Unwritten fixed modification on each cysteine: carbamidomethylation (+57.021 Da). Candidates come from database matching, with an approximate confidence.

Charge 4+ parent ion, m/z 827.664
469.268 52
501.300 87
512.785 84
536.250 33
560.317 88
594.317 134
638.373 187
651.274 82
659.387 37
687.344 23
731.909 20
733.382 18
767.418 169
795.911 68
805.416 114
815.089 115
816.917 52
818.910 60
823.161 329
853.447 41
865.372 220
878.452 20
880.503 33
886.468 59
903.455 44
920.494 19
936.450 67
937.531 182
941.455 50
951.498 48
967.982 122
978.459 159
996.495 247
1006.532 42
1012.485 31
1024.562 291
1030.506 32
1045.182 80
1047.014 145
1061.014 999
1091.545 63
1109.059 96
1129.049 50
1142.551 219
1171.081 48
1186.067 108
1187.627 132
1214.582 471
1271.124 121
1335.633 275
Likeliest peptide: TRYDDVDLITIRENTEGEYSGLEHQVVR
Match confidence: 99%
Chemical formula: C141H223N41O51
Matched intensity: 85%
Bond coverage: 18 of 27
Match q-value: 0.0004
Neutral mass: 3306.627 Da
Assigned peaks: y8^2 = 469.268, y9^2 = 512.785, b4 = 536.250, y10^2 = 594.317, y5 = 638.373, b5 = 651.274, y12^2 = 687.344, y6 = 767.418, b13^2 = 795.911, y21^3 = 815.089, prec-H2O^4 = 823.161, y22^3 = 853.447, b7 = 865.372, y7 = 880.503, y23^3 = 886.468, b15^2 = 903.455, y8-NH3 = 920.494, b24^3 = 936.450, y8 = 937.531, b16^2 = 967.982, b8 = 978.459, b17^2 = 996.495, y9 = 1024.562, b27^3 = 1045.182, b18^2 = 1061.014, b9 = 1091.545, y19^2 = 1109.059, b19^2 = 1142.551, b20^2 = 1186.067, y10 = 1187.627, b21^2 = 1214.582, b22^2 = 1271.124, b23^2 = 1335.633

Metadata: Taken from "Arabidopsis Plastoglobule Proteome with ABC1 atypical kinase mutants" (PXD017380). The sample was prepared from Arabidopsis thaliana. The peptides result from digestion with trypsin. The instrument in this experiment was Q Exactive.